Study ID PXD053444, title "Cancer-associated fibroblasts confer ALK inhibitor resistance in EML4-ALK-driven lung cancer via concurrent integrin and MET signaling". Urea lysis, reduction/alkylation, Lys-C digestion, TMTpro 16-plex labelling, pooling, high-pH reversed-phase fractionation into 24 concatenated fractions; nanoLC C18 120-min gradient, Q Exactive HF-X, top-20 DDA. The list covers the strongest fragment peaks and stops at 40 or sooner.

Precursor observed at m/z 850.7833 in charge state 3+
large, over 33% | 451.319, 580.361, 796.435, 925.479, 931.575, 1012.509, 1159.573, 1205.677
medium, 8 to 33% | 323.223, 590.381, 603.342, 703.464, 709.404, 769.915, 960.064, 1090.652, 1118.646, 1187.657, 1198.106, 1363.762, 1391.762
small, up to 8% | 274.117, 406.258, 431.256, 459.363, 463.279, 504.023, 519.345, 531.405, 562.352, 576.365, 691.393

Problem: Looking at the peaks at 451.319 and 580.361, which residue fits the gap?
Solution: Measured gap 129.042 versus residue mass 129.043: a match to glutamate (E).

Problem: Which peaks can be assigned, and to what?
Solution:
y_1 +K[TMTpro]: 451.319
y_2 +E: 580.361
y_3 +E: 709.404
y_4 +S: 796.435
y_5 +E: 925.479
y_6 +S: 1012.509
y_7 +F: 1159.573
b_5++: 431.256
b_8 +SGL: 1118.646
b_9 +S: 1205.677
b_9++: 603.342
b_10 +W: 1391.762
b_11++ +F: 769.915
y_2-H2O: 562.352
y_3-H2O: 691.393
b_9-H2O: 1187.657
a_8: 1090.652
a_10: 1363.762
internal-SW: 274.117

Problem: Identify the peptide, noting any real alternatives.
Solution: [TMTpro]-RSLAESGLSWFSESEEK[TMTpro] (prob. 99%)

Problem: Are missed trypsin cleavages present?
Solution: After R1; 1 in total.

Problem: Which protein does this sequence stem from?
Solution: Neuron navigator 1 (NAV1, Q8NEY1), residues 463 to 479.

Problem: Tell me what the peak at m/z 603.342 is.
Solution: Peak at m/z 603.342, assigned b_9++: the first 9 residues (RSLAESGLS), charge 2+.

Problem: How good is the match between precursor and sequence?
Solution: Theory gives m/z 850.7826; the error is then +0.9 ppm.